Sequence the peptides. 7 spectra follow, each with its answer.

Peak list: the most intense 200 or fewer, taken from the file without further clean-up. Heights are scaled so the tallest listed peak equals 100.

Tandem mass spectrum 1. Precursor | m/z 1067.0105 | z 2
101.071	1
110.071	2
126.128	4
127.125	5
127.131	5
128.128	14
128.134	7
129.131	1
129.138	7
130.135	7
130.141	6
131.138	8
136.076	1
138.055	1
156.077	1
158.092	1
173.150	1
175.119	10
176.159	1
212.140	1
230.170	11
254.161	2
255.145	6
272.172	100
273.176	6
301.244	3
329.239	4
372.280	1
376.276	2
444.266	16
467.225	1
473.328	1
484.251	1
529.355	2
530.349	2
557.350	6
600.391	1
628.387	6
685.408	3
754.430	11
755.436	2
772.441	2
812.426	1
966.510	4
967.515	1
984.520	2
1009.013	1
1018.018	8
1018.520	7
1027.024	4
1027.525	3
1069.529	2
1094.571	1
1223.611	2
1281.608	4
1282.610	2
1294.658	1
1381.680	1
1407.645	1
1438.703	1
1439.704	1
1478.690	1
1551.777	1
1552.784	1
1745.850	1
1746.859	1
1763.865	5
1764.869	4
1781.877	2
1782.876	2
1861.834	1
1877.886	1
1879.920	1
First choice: (+229.16)-VDLAGS(+79.97)PDQEASGLPDPR (near certain)
Matched peaks: 175.119 -> y1; 272.172 -> y2; 484.251 -> y4; 812.426 -> y8; 1069.529 -> y10; 1281.608 -> y12; 329.239 -> b1; 444.266 -> b2; 557.350 -> b3; 628.387 -> b4; 685.408 -> b5; 1861.834 -> b16; 158.092 -> y1-NH3; 254.161 -> y2-H2O; 255.145 -> y2-NH3; 467.225 -> y4-NH3; 1407.645 -> y14-H3PO4; 1478.690 -> y15-H3PO4; 754.430 -> b6-H3PO4; 966.510 -> b8-H3PO4; 1094.571 -> b9-H3PO4; 1223.611 -> b10-H3PO4; 1294.658 -> b11-H3PO4; 1381.680 -> b12-H3PO4; 1438.703 -> b13-H3PO4; 1551.777 -> b14-H3PO4; 1763.865 -> b16-H3PO4; 301.244 -> a1; 529.355 -> a3; 600.391 -> a4; 1018.018 -> precursor-H3PO4 2+; 101.071 -> immonium Q; 230.170 -> tag ion; 126.128 -> reporter ion; 127.125 -> reporter ion; 127.131 -> reporter ion; 128.128 -> reporter ion; 128.134 -> reporter ion; 129.131 -> reporter ion; 129.138 -> reporter ion; 130.135 -> reporter ion; 130.141 -> reporter ion; 131.138 -> reporter ion; 273.176 -> y2 isotope; 755.436 -> b6-H3PO4 isotope; 967.515 -> b8-H3PO4 isotope; 1018.520 -> precursor-H3PO4 2+ isotope; 1282.610 -> y12 isotope; 1439.704 -> b13-H3PO4 isotope; 1552.784 -> b14-H3PO4 isotope; 1764.869 -> b16-H3PO4 isotope

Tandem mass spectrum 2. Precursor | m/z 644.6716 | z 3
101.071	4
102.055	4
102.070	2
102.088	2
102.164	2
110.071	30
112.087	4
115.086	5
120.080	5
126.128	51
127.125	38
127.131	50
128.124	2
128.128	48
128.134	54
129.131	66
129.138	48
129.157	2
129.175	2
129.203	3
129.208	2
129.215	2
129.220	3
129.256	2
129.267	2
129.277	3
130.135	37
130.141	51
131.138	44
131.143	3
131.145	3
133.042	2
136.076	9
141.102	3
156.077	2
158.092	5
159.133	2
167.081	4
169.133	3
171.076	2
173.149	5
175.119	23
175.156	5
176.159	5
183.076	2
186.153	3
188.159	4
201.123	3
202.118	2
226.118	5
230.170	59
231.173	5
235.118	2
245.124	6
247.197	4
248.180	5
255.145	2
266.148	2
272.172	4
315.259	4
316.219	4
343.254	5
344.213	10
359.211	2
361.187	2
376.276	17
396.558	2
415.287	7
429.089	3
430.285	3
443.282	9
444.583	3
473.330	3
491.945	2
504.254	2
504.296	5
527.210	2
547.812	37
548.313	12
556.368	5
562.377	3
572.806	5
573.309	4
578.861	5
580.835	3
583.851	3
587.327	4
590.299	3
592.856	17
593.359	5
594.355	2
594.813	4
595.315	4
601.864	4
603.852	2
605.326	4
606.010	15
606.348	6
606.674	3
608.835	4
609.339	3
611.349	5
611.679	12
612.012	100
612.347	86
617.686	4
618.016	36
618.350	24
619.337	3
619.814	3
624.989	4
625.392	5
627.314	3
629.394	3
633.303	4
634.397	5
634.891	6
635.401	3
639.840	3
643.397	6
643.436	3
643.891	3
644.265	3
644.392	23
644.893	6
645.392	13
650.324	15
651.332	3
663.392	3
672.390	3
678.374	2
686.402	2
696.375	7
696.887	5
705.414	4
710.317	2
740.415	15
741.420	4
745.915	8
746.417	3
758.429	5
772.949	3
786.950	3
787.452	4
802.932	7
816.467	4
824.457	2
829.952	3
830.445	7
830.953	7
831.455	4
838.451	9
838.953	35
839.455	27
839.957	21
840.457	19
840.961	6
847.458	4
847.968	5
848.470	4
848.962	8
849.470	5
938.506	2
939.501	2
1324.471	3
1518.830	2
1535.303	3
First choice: (+229.16)-NVLS(+79.97)DSK(+229.16)PAGYSR (near certain)
Matched peaks: 175.119 -> y1; 650.324 -> y6; 504.296 -> y7 2+; 547.812 -> y8 2+; 605.326 -> y9 2+; 344.213 -> b1; 443.282 -> b2; 556.368 -> b3; 158.092 -> y1-NH3; 245.124 -> y2-NH3; 633.303 -> y6-NH3; 639.840 -> y10-H3PO4 2+; 696.375 -> y11-H3PO4 2+; 745.915 -> y12-H3PO4 2+; 625.392 -> b4-H3PO4; 740.415 -> b5-H3PO4; 592.856 -> b7-H3PO4 2+; 705.414 -> b10-H3PO4 2+; 786.950 -> b11-H3PO4 2+; 316.219 -> a1; 415.287 -> a2; 612.012 -> precursor-H3PO4 3+; 226.118 -> internal-PAG; 112.087 -> immonium R-NH3; 136.076 -> immonium Y; 230.170 -> tag ion; 126.128 -> reporter ion; 127.125 -> reporter ion; 127.131 -> reporter ion; 128.124 -> reporter ion; 128.128 -> reporter ion; 128.134 -> reporter ion; 129.131 -> reporter ion; 129.138 -> reporter ion; 130.135 -> reporter ion; 130.141 -> reporter ion; 131.138 -> reporter ion; 131.143 -> reporter ion; 131.145 -> reporter ion; 231.173 -> tag ion isotope; 548.313 -> y8 2+ isotope; 593.359 -> b7-H3PO4 2+ isotope; 612.347 -> precursor-H3PO4 3+ isotope; 651.332 -> y6 isotope; 741.420 -> b5-H3PO4 isotope; 746.417 -> y12-H3PO4 2+ isotope; 787.452 -> b11-H3PO4 2+ isotope

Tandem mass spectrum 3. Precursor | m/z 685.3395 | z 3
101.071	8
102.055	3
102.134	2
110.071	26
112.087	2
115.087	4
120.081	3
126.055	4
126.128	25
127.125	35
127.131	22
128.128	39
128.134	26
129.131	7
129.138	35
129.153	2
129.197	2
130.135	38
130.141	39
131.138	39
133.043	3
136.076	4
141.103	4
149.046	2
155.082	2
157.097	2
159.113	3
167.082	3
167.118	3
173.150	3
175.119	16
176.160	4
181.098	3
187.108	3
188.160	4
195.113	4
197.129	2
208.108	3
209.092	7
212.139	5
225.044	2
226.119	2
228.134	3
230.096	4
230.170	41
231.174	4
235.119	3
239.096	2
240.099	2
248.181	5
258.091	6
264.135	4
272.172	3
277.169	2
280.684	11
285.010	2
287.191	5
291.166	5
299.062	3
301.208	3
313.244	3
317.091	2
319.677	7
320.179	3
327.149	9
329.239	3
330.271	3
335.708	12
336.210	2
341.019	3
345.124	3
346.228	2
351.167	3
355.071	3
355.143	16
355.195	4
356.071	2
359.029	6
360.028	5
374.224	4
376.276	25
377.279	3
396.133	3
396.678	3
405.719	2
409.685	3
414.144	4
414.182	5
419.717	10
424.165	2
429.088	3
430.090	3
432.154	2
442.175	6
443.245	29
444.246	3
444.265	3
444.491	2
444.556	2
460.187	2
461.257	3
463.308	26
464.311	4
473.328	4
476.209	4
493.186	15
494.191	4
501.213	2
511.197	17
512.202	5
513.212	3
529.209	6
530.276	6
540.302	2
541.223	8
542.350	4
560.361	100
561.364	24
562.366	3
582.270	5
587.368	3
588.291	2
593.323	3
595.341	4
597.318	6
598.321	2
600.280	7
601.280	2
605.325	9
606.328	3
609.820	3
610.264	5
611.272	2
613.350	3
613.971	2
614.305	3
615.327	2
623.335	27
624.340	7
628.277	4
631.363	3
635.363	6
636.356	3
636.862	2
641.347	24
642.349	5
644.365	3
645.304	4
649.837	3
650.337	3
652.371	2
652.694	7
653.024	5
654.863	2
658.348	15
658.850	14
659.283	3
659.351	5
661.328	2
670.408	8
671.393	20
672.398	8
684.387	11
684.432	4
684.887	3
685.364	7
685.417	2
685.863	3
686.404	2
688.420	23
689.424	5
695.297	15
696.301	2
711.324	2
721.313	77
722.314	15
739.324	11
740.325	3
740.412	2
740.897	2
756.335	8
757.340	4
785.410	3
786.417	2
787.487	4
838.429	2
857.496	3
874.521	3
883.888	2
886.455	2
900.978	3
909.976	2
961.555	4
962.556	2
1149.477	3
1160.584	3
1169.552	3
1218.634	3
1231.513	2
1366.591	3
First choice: (+229.16)-GSS(+79.97)PTPPC(+57.02)SSVQPSK(+229.16) (near certain)
Matched peaks: 376.276 -> y1; 463.308 -> y2; 560.361 -> y3; 280.684 -> y3 2+; 688.420 -> y4; 787.487 -> y5; 874.521 -> y6; 961.555 -> y7; 1218.634 -> y9; 609.820 -> y9 2+; 658.348 -> y10 2+; 287.191 -> b1; 374.224 -> b2; 541.223 -> b3; 739.324 -> b5; 1366.591 -> b11; 542.350 -> y3-H2O; 272.172 -> y3-NH3 2+; 670.408 -> y4-H2O; 671.393 -> y4-NH3; 335.708 -> y4-H2O 2+; 857.496 -> y6-NH3; 649.837 -> y10-NH3 2+; 443.245 -> b3-H3PO4; 540.302 -> b4-H3PO4; 641.347 -> b5-H3PO4; 721.313 -> b5-H2O; 1169.552 -> b10-H3PO4; 346.228 -> a2; 711.324 -> a5; 159.113 -> internal-SV-CO; 167.118 -> internal-PP-CO; 187.108 -> internal-SV; 195.113 -> internal-PP; 226.119 -> internal-QP; 228.134 -> internal-VQ; 230.096 -> internal-PC(+57.02)-CO; 258.091 -> internal-PC(+57.02); 345.124 -> internal-PC(+57.02)S; 355.143 -> internal-PPC(+57.02); 432.154 -> internal-PC(+57.02)SS; 442.175 -> internal-PPC(+57.02)S; 529.209 -> internal-PPC(+57.02)SS; 628.277 -> internal-PPC(+57.02)SSV; 659.283 -> internal-PC(+57.02)SSVQ; 101.071 -> immonium Q; 133.043 -> immonium C(cam); 230.170 -> tag ion; 126.128 -> reporter ion; 127.125 -> reporter ion; 127.131 -> reporter ion; 128.128 -> reporter ion; 128.134 -> reporter ion; 129.131 -> reporter ion; 129.138 -> reporter ion; 130.135 -> reporter ion; 130.141 -> reporter ion; 131.138 -> reporter ion; 231.174 -> tag ion isotope; 336.210 -> y4-H2O 2+ isotope; 377.279 -> y1 isotope; 444.246 -> b3-H3PO4 isotope; 464.311 -> y2 isotope; 561.364 -> y3 isotope; 562.366 -> y3 2nd isotope; 642.349 -> b5-H3PO4 isotope; 650.337 -> y10-NH3 2+ isotope; 658.850 -> y10 2+ isotope; 659.351 -> y10 2+ 2nd isotope; 672.398 -> y4-NH3 isotope; 689.424 -> y4 isotope; 722.314 -> b5-H2O isotope; 740.325 -> b5 isotope; 962.556 -> y7 isotope

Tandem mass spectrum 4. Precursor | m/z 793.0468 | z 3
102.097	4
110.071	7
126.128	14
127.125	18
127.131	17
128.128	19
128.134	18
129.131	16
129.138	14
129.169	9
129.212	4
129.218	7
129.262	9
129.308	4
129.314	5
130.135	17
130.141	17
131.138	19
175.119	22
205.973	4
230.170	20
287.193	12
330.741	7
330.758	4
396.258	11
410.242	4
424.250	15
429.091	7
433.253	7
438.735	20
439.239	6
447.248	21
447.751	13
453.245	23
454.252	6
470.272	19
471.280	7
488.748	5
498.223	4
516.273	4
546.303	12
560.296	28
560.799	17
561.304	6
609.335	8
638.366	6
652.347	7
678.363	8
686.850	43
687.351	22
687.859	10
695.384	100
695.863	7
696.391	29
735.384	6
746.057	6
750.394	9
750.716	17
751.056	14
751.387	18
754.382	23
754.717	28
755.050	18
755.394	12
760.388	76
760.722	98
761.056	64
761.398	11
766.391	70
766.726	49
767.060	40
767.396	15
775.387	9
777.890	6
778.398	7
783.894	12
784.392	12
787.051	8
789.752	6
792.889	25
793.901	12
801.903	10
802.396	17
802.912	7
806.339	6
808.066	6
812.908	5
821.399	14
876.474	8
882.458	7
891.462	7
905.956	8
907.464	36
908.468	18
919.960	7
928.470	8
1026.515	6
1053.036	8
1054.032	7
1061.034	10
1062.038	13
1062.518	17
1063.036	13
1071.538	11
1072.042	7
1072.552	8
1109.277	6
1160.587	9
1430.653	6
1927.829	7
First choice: (+229.16)-GHAGGQRPEPSS(+79.97)PDGPAPPTR (near certain)
Matched peaks: 175.119 -> y1; 470.272 -> y4; 638.366 -> y6; 695.384 -> y7; 907.464 -> y9; 287.193 -> b1; 424.250 -> b2; 609.335 -> b5; 447.248 -> b7 2+; 560.296 -> b9 2+; 652.347 -> b11 2+; 453.245 -> y4-NH3; 678.363 -> y7-NH3; 488.748 -> y10-H3PO4 2+; 1160.587 -> y12-H3PO4; 928.470 -> y19-H3PO4 2+; 876.474 -> b7-NH3; 438.735 -> b7-NH3 2+; 686.850 -> b12-H3PO4 2+; 735.384 -> b13-H3PO4 2+; 821.399 -> b15-H3PO4 2+; 1053.036 -> b20-H3PO4 2+; 396.258 -> a2; 760.388 -> precursor-H3PO4 3+; 787.051 -> precursor-H2O 3+; 439.239 -> internal-GQRP; 110.071 -> immonium H; 230.170 -> tag ion; 126.128 -> reporter ion; 127.125 -> reporter ion; 127.131 -> reporter ion; 128.128 -> reporter ion; 128.134 -> reporter ion; 129.131 -> reporter ion; 129.138 -> reporter ion; 130.135 -> reporter ion; 130.141 -> reporter ion; 131.138 -> reporter ion; 447.751 -> b7 2+ isotope; 454.252 -> y4-NH3 isotope; 560.799 -> b9 2+ isotope; 561.304 -> b9 2+ 2nd isotope; 687.351 -> b12-H3PO4 2+ isotope; 696.391 -> y7 isotope; 760.722 -> precursor-H3PO4 3+ isotope; 761.056 -> precursor-H3PO4 3+ 2nd isotope; 908.468 -> y9 isotope

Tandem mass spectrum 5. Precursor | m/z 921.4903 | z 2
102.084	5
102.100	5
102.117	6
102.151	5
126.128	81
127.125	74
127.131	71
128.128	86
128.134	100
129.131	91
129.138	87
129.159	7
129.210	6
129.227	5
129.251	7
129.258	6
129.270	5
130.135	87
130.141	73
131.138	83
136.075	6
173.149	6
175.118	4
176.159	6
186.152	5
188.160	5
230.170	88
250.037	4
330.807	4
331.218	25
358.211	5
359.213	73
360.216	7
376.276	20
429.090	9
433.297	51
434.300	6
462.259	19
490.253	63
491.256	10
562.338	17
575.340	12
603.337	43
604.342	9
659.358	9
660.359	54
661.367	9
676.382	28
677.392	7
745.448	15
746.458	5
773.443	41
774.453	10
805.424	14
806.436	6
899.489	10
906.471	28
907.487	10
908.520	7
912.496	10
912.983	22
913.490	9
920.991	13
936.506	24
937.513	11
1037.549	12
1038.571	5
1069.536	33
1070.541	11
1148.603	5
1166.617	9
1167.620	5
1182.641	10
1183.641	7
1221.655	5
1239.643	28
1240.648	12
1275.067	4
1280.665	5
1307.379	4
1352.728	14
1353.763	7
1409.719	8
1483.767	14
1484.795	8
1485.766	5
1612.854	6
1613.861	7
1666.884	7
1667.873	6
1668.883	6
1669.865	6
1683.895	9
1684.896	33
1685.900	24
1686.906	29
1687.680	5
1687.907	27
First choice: (+229.16)-EMLGLYTENEGK(+229.16) (near certain)
Matched peaks: 376.276 -> y1; 433.297 -> y2; 562.338 -> y3; 676.382 -> y4; 805.424 -> y5; 906.471 -> y6; 1069.536 -> y7; 1239.643 -> y9; 1352.728 -> y10; 1483.767 -> y11; 359.213 -> b1; 490.253 -> b2; 603.337 -> b3; 660.359 -> b4; 773.443 -> b5; 936.506 -> b6; 1037.549 -> b7; 659.358 -> y4-NH3; 331.218 -> a1; 462.259 -> a2; 575.340 -> a3; 745.448 -> a5; 912.983 -> precursor-NH3 2+; 136.075 -> immonium Y; 230.170 -> tag ion; 126.128 -> reporter ion; 127.125 -> reporter ion; 127.131 -> reporter ion; 128.128 -> reporter ion; 128.134 -> reporter ion; 129.131 -> reporter ion; 129.138 -> reporter ion; 130.135 -> reporter ion; 130.141 -> reporter ion; 131.138 -> reporter ion; 360.216 -> b1 isotope; 434.300 -> y2 isotope; 491.256 -> b2 isotope; 604.342 -> b3 isotope; 661.367 -> b4 isotope; 746.458 -> a5 isotope; 913.490 -> precursor-NH3 2+ isotope; 937.513 -> b6 isotope; 1070.541 -> y7 isotope; 1240.648 -> y9 isotope

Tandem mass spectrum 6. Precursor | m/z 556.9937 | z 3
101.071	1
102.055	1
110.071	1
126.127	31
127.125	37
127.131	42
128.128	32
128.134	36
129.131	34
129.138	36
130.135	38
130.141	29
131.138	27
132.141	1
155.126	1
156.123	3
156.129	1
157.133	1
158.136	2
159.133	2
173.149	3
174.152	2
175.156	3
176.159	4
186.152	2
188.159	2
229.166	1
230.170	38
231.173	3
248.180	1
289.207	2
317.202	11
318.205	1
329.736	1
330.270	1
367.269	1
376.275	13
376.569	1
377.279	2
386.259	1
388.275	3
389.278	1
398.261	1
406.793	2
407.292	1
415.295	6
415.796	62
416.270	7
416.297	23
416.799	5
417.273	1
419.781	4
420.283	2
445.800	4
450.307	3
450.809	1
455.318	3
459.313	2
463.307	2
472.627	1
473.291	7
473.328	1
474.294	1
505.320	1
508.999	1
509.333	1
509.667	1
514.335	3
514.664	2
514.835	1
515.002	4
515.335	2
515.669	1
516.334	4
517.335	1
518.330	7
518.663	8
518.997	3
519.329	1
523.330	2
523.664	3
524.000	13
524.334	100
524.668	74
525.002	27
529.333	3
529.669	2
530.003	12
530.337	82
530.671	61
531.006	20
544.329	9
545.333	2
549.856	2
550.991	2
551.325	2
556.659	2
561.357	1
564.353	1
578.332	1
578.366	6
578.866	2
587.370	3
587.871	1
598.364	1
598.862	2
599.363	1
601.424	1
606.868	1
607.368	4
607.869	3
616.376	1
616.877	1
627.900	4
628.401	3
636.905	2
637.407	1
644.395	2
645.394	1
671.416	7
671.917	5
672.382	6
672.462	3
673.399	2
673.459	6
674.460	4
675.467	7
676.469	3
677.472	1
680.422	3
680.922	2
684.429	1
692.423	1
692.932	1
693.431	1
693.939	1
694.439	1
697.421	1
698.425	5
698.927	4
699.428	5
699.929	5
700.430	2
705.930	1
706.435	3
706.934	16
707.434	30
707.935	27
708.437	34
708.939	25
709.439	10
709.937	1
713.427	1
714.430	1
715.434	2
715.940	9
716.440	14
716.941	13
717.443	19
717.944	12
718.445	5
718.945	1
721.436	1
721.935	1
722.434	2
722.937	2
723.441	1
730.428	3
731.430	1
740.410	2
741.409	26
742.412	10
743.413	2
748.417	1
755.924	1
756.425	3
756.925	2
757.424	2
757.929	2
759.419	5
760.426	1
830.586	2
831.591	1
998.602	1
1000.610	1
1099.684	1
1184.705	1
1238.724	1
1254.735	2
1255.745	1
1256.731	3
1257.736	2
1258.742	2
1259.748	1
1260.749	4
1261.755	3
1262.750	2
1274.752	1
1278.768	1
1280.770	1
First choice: (+229.16)-SVGAQS(+79.97)PK(+229.16)K(+229.16) (near certain)
Matched peaks: 376.275 -> y1; 367.269 -> y2 2+; 830.586 -> y3; 415.796 -> y3 2+; 317.202 -> b1; 416.270 -> b2; 473.291 -> b3; 544.329 -> b4; 672.382 -> b5; 450.307 -> y4-H3PO4 2+; 514.335 -> y5-H3PO4 2+; 549.856 -> y6-H3PO4 2+; 578.366 -> y7-H3PO4 2+; 627.900 -> y8-H3PO4 2+; 398.261 -> b2-H2O; 741.409 -> b6-H3PO4; 598.364 -> b8-H3PO4 2+; 289.207 -> a1; 388.275 -> a2; 516.334 -> a4; 644.395 -> a5; 524.334 -> precursor-H3PO4 3+; 550.991 -> precursor-H2O 3+; 101.071 -> immonium Q; 230.170 -> tag ion; 126.127 -> reporter ion; 127.125 -> reporter ion; 127.131 -> reporter ion; 128.128 -> reporter ion; 128.134 -> reporter ion; 129.131 -> reporter ion; 129.138 -> reporter ion; 130.135 -> reporter ion; 130.141 -> reporter ion; 131.138 -> reporter ion; 132.141 -> reporter ion isotope; 231.173 -> tag ion isotope; 318.205 -> b1 isotope; 377.279 -> y1 isotope; 389.278 -> a2 isotope; 416.297 -> y3 2+ isotope; 416.799 -> y3 2+ 2nd isotope; 417.273 -> b2 isotope; 450.809 -> y4-H3PO4 2+ isotope; 474.294 -> b3 isotope; 514.835 -> y5-H3PO4 2+ isotope; 517.335 -> a4 isotope; 524.668 -> precursor-H3PO4 3+ isotope; 525.002 -> precursor-H3PO4 3+ 2nd isotope; 545.333 -> b4 isotope; 551.325 -> precursor-H2O 3+ isotope; 578.866 -> y7-H3PO4 2+ isotope; 598.862 -> b8-H3PO4 2+ isotope; 599.363 -> b8-H3PO4 2+ 2nd isotope; 628.401 -> y8-H3PO4 2+ isotope; 645.394 -> a5 isotope; 742.412 -> b6-H3PO4 isotope; 743.413 -> b6-H3PO4 2nd isotope; 831.591 -> y3 isotope

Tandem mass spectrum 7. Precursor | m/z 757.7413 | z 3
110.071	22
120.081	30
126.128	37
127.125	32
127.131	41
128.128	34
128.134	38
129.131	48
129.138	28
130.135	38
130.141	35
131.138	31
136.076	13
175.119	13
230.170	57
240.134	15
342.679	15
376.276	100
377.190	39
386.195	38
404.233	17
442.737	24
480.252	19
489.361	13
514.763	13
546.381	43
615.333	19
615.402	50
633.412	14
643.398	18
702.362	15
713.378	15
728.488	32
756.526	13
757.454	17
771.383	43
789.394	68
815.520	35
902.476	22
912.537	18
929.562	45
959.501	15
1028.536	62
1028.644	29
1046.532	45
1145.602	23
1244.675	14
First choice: (+229.16)-SSPNSSLGSVVNSLS(+79.97)GLK(+229.16) (near certain)
Matched peaks: 376.276 -> y1; 489.361 -> y2; 546.381 -> y3; 713.378 -> y4; 404.233 -> b2; 615.333 -> b4; 702.362 -> b5; 789.394 -> b6; 902.476 -> b7; 959.501 -> b8; 1046.532 -> b9; 1145.602 -> b10; 1244.675 -> b11; 615.402 -> y4-H3PO4; 728.488 -> y5-H3PO4; 815.520 -> y6-H3PO4; 929.562 -> y7-H3PO4; 771.383 -> b6-H2O; 230.170 -> tag ion; 126.128 -> reporter ion; 127.125 -> reporter ion; 127.131 -> reporter ion; 128.128 -> reporter ion; 128.134 -> reporter ion; 129.131 -> reporter ion; 129.138 -> reporter ion; 130.135 -> reporter ion; 130.141 -> reporter ion; 131.138 -> reporter ion

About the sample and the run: Material from Rattus norvegicus was analysed. The protease here was trypsin. Instrument = LTQ Orbitrap Elite.